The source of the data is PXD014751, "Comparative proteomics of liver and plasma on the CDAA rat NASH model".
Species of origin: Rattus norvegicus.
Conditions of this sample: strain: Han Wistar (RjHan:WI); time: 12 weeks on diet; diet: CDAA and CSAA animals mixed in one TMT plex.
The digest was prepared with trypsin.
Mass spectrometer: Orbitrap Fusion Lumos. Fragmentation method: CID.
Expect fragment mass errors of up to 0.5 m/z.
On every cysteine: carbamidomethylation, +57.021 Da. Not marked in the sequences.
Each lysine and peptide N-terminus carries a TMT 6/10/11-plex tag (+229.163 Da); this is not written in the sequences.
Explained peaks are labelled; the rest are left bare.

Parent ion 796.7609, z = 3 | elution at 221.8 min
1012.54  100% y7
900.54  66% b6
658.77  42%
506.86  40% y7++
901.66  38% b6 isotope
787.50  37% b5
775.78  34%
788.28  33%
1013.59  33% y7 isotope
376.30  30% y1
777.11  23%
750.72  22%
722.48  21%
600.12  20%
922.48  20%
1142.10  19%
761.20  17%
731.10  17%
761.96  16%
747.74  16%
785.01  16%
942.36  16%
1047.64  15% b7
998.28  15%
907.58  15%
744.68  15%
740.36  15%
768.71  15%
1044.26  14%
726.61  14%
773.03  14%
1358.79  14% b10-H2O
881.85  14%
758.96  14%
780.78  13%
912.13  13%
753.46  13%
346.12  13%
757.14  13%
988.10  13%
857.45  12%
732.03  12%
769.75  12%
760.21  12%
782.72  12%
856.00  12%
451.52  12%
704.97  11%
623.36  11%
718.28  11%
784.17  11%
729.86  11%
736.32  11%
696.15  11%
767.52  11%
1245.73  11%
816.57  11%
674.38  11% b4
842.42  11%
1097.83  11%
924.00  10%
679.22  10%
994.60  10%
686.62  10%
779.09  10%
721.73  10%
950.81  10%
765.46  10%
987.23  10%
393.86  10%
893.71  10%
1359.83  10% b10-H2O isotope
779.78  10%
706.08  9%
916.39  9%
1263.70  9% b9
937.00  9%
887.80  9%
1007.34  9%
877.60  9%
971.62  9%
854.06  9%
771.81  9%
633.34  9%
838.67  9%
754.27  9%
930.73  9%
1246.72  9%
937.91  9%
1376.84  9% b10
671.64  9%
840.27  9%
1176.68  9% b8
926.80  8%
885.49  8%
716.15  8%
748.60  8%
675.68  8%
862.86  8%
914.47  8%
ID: SLEDLIFESLPEDASHK [confident, 99%]
Modified residues: only the fixed ones
Share of listed intensity explained: 28%
Backbone bonds with an ion: 8 of 16
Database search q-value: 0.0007
From protein: Arginyl-tRNA--protein transferase 1 (Ate1, A0A8I6AL43)
Protein's organism: Rattus norvegicus
Residues the ladder does not order: S1-D4, P11-H16